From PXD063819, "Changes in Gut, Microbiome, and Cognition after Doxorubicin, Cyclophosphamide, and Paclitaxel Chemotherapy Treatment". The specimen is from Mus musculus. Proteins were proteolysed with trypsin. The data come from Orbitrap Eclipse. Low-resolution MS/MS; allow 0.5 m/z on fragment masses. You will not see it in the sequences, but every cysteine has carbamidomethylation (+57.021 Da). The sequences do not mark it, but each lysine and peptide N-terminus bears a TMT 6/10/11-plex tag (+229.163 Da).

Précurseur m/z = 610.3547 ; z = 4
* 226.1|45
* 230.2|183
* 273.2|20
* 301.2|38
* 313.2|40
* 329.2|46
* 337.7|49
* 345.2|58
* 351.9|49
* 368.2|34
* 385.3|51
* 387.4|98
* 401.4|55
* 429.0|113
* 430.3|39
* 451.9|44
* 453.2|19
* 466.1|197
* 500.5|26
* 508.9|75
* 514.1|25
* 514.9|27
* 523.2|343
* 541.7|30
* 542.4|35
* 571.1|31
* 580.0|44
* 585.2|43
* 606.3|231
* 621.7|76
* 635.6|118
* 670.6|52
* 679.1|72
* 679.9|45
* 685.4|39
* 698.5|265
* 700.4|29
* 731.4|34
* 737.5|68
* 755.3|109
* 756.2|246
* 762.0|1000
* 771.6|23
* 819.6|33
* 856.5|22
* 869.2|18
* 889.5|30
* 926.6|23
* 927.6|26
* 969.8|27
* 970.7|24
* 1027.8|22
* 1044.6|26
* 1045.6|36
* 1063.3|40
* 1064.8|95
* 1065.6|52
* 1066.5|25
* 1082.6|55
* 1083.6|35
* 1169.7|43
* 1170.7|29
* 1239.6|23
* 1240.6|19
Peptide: DKVENPQSPENKPLR
Confidence: secure, 99%
Precursor error: -0.0 ppm
From protein: Cadherin-17 (Cdh17, Q9R100)
Position in protein: 812-826
Residues whose order the peaks leave open: K2-V3, P6-Q7, P9-E10, N11-K12, P13-R15
Fragment ions:
b1 345.2
y3 385.3
y5²⁺ 429.0
b4²⁺ 466.1
b5²⁺ 523.2
b7²⁺ 635.6
b8²⁺ 679.1
y11²⁺ 755.3
y12²⁺ 819.6
y5 856.5
b5 1044.6
y7-H2O 1064.8
y7-H2O M+1 1065.6
y7 1082.6
y7 M+1 1083.6
y8 1169.7
y8 M+1 1170.7